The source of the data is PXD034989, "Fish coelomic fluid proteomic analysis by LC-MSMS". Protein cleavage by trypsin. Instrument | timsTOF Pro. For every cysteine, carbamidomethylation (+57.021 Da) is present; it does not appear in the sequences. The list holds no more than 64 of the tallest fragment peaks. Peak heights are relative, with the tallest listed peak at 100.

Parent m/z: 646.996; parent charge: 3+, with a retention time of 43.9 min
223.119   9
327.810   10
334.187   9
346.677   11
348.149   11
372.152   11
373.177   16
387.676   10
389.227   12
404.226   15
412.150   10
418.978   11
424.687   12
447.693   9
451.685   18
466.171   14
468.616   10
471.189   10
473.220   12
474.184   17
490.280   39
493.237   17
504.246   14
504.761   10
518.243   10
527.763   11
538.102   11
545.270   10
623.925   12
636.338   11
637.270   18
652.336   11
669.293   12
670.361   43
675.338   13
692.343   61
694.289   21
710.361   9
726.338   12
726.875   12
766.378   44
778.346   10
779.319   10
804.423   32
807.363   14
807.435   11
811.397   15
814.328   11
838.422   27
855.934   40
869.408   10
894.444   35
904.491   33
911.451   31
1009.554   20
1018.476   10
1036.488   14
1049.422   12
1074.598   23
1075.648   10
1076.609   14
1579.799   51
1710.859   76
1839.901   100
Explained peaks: {"y(4)": 490.280, "y(6) +SD": 692.343, "y(6) 2+": 346.677, "y(8) +VI": 904.491, "y(10) +GL": 1074.598, "y(13) 2+ +GAH": 670.361, "y(16) +NQE": 1710.859, "y(16) 2+": 855.934, "y(17) +E": 1839.901, "b(10) 2+": 518.243, "y(15)-NH3": 1579.799, "y(17)-H2O 2+": 911.451, "ENQ internal": 372.152}
Likeliest peptide: VENQEGAHGLVISDTELK 90%
Matched intensity: 42%
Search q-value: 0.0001
Order taken from the database: N3-E5, G6-H8, G9-L10, V11-I12, S13-D14, T15-K18
Probable co-eluting peptide: APVHQLSSNLQNTFTQR, 3+, precursor 647.67. Ions: y(3) 404.226, y(5) 652.336, y(6) 766.378, y(7) 894.444